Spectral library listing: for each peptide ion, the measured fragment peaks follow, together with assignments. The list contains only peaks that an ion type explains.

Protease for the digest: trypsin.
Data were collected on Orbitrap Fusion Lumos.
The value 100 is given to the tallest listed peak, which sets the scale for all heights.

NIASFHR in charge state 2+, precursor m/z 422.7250
110.071	14	H immonium
120.080	4	F immonium
158.091	3	y1-NH3
175.119	22	y1
200.139	79	a2
228.134	12	b2
295.150	6	y2-NH3
312.177	8	y2
459.244	11	y3
546.276	32	y4
599.303	8	y5-H2O
600.287	9	y5-NH3
617.313	100	y5
730.391	3	y6
Confidence in the match: 0.99

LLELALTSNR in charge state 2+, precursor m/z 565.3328
102.055	1	E immonium
175.118	7	y1
185.129	2	int(LA)
197.128	3	int(LT-H2O)
199.180	65	a2
215.138	12	int(LT)
227.175	43	b2
243.134	14	int(LE)
272.135	2	y2-NH3
289.160	2	y2
296.160	2	int(ELA-H2O)
298.211	4	int(LAL)
314.171	6	int(ELA)
356.217	29	b3
359.169	3	y3-NH3
376.194	12	y3
399.260	4	int(LALT)
427.254	6	int(LELA)
460.212	3	y4-NH3
469.303	3	b4
477.241	35	y4
512.343	4	a5
540.338	3	b5
590.324	53	y5
661.361	78	y6
774.445	53	y7
885.471	9	y8-H2O
903.487	100	y8
1016.564	14	y9
Confidence in the match: 0.99